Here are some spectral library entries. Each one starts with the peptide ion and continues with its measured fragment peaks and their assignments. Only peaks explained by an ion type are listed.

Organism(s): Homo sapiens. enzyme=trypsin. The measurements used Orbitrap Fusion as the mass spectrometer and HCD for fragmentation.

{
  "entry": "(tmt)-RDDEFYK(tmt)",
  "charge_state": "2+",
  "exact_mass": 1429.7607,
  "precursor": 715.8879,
  "peak_list": {"230.170": [1.00, "intact tag"],"376.276": [0.45, "y_1"],"386.271": [0.14, "b_1"],"501.298": [0.11, "b_2"],"616.324": [0.35, "b_3"],"686.410": [0.08, "y_3"],"707.375": [0.88, "precursor-NH3++"],"745.369": [0.11, "b_4"],"815.448": [0.35, "y_4"],"930.479": [0.12, "y_5"],"1045.502": [0.13, "y_6"]}
}
Certainty: near certain

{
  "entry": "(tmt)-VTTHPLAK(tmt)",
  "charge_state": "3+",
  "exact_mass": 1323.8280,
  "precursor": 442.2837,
  "peak_list": {"110.071": [0.49, "Imm-H"],"183.149": [0.40, "PL-CO internal"],"211.144": [0.14, "PL internal"],"230.170": [0.26, "intact tag"],"282.182": [0.03, "PLA internal"],"301.244": [0.03, "a_1"],"325.696": [0.02, "b_4-H2O++"],"329.230": [0.16, "y_4++"],"334.699": [0.08, "b_4++"],"376.275": [0.37, "y_1"],"383.227": [0.02, "b_5++"],"430.286": [0.17, "b_2"],"447.312": [1.00, "y_2"],"503.338": [0.10, "a_3"],"513.323": [0.17, "b_3-H2O"],"531.334": [0.55, "b_3"],"560.397": [0.53, "y_3"],"640.398": [0.28, "a_4"],"650.384": [0.06, "b_4-H2O"],"657.450": [0.43, "y_4"],"668.393": [0.32, "b_4"]}
}
Certainty: near certain

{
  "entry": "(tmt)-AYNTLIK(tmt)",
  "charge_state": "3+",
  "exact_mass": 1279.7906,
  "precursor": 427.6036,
  "peak_list": {"136.076": [0.06, "Imm-Y"],"230.170": [0.16, "intact tag"],"273.212": [0.03, "a_1"],"301.207": [0.17, "b_1"],"359.249": [0.02, "y_1-NH3"],"376.275": [0.80, "y_1"],"436.275": [0.05, "a_2"],"464.270": [0.34, "b_2"],"489.360": [1.00, "y_2"],"550.319": [0.06, "a_3"],"578.314": [0.56, "b_3"],"602.444": [0.09, "y_3"],"651.367": [0.21, "a_4"],"661.351": [0.19, "b_4-H2O"],"679.362": [0.48, "b_4"],"764.450": [0.03, "a_5"],"774.433": [0.02, "b_5-H2O"],"775.424": [0.01, "b_5-NH3"],"792.446": [0.06, "b_5"]}
}
Certainty: near certain

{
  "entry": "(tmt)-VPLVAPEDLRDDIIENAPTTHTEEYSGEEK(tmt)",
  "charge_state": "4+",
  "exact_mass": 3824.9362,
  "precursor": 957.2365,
  "peak_list": {"110.071": [0.24, "Imm-H"],"230.170": [0.47, "intact tag"],"239.114": [0.09, "TH internal"],"301.243": [0.40, "a_1"],"329.238": [1.00, "b_1"],"376.275": [0.22, "y_1"],"505.318": [0.18, "y_2"],"634.360": [0.10, "y_3"],"638.444": [0.15, "b_4"],"691.383": [0.38, "y_4"],"709.482": [0.24, "b_5"],"710.331": [0.10, "y_10-H2O++"],"719.339": [0.26, "y_10++"],"775.425": [0.20, "b_12++"],"778.415": [0.70, "y_5"],"831.967": [0.17, "b_13++"],"860.405": [0.10, "y_13-NH3++"],"868.911": [0.25, "y_13++"],"876.467": [0.16, "b_22+++"],"888.511": [0.17, "b_14++"],"919.481": [0.17, "b_23+++"],"926.120": [0.22, "y_22+++"],"926.457": [0.41, "y_22+++ isotope"],"941.478": [0.53, "y_6"],"952.741": [0.35, "precursor-H2O++++"],"952.989": [0.62, "precursor-NH3++++"],"953.241": [0.83, "precursor-NH3++++ isotope"],"962.498": [0.36, "b_24+++"],"1010.052": [0.27, "b_16++"],"1016.855": [0.10, "b_25+++"],"1045.573": [0.57, "b_17++"],"1050.604": [0.51, "b_8"],"1070.518": [0.37, "y_7"],"1144.625": [0.11, "b_19++"],"1166.578": [0.41, "y_29+++"],"1186.140": [0.15, "b_20-H2O++"],"1195.146": [0.17, "b_20++"],"1195.650": [0.27, "b_20++ isotope"],"1199.563": [0.50, "y_8"],"1300.610": [0.56, "y_9"],"1437.666": [0.15, "y_10"]}
}
Certainty: near certain

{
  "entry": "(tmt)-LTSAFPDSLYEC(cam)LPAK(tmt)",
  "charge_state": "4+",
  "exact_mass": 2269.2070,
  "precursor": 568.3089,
  "peak_list": {"102.055": [0.03, "Imm-E"],"120.081": [0.34, "Imm-F"],"133.043": [0.11, "Imm-C(cam)"],"136.076": [0.14, "Imm-Y"],"213.087": [0.07, "PD internal"],"230.170": [0.08, "intact tag"],"265.118": [0.02, "YE-CO internal"],"272.686": [0.27, "y_3++"],"277.154": [0.02, "LY internal"],"282.108": [0.07, "PDS-H2O internal"],"290.080": [0.02, "EC(cam) internal"],"293.113": [0.05, "YE internal"],"300.118": [0.08, "PDS internal"],"343.254": [0.04, "b_1"],"376.275": [0.30, "y_1"],"413.203": [0.05, "PDSL internal"],"444.302": [0.02, "b_2"],"447.313": [0.24, "y_2"],"453.144": [0.04, "YEC(cam) internal"],"513.323": [0.05, "b_3-H2O"],"531.334": [0.12, "b_3"],"544.366": [1.00, "y_3"],"574.377": [0.07, "a_4"],"576.267": [0.04, "PDSLY internal"],"584.360": [0.04, "b_4-H2O"],"602.371": [0.57, "b_4"],"657.450": [0.05, "y_4"],"705.308": [0.05, "PDSLYE internal"],"721.445": [0.07, "a_5"],"749.440": [0.51, "b_5"],"817.479": [0.04, "y_5"],"946.526": [0.04, "y_6"],"961.516": [0.04, "b_7"],"1030.541": [0.07, "b_8-H2O"],"1048.554": [0.08, "b_8"],"1109.591": [0.03, "y_7"],"1143.626": [0.02, "b_9-H2O"],"1161.636": [0.10, "b_9"],"1453.735": [0.02, "b_11"]}
}
Certainty: near certain

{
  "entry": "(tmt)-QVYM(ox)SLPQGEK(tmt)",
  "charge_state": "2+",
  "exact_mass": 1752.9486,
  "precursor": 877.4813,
  "peak_list": {"230.170": [0.17, "intact tag"],"330.233": [0.05, "a_1"],"358.229": [0.19, "b_1"],"376.276": [0.10, "y_1"],"429.302": [0.06, "a_2"],"457.297": [0.15, "b_2"],"505.318": [0.03, "y_2"],"562.340": [0.08, "y_3"],"592.366": [0.12, "a_3"],"620.361": [0.08, "b_3"],"690.396": [0.01, "y_4"],"767.396": [0.03, "b_4"],"787.452": [0.44, "y_5"],"790.431": [0.08, "b_5-CH4SO"],"845.484": [1.00, "precursor-CH4SO++"],"854.429": [0.05, "b_5"],"868.481": [0.02, "precursor-H2O++"],"868.974": [0.03, "precursor-NH3++"],"900.537": [0.06, "y_6"],"903.515": [0.11, "b_6-CH4SO"],"939.519": [0.02, "a_6"],"967.513": [0.07, "b_6"],"987.568": [0.08, "y_7"],"1070.605": [0.08, "y_8-CH4SO"],"1128.622": [0.01, "b_8-CH4SO"],"1134.608": [0.02, "y_8"],"1192.624": [0.02, "b_8"],"1233.670": [0.09, "y_9-CH4SO"],"1297.661": [0.02, "y_9"],"1314.690": [0.02, "b_10-CH4SO"],"1315.695": [0.02, "b_10-CH4SO isotope"],"1332.732": [0.05, "y_10-CH4SO"],"1378.689": [0.01, "b_10"],"1396.729": [0.02, "y_10"]}
}
Certainty: near certain